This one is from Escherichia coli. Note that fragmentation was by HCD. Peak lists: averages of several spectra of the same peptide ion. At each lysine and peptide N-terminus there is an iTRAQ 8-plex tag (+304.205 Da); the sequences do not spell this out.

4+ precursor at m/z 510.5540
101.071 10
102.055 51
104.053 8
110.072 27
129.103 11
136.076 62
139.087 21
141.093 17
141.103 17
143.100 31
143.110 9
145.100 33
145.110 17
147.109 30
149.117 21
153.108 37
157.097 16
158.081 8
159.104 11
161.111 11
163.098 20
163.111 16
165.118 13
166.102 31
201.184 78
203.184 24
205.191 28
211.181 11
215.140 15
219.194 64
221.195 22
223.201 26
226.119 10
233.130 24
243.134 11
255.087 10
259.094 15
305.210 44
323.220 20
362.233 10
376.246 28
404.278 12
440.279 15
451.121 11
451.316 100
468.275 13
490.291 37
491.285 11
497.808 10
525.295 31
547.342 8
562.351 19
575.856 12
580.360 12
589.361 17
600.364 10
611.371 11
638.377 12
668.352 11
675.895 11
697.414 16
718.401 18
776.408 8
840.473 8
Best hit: YGIEKPYEK
Confidence in the match: high
Not ruled out: none close
Theoretical neutral mass: 2038.1867 Da
Explained intensity: 27%
Cleavages seen: 6 of 8
Source protein: Adenylosuccinate lyase (purB, P0AB89)
Residues: 396-404
Taxon: Escherichia coli
What each peak is: 451.316 y(1)+; 136.076 immonium Y; 102.055 immonium E; 305.210 whole tag; 525.295 b(2)+; 562.351 y(2)-H2O+; 440.279 a(1)+; 468.275 b(1)+; 580.360 y(2)+; 638.377 b(3)+; 600.364 b(5)++; 840.473 y(4)+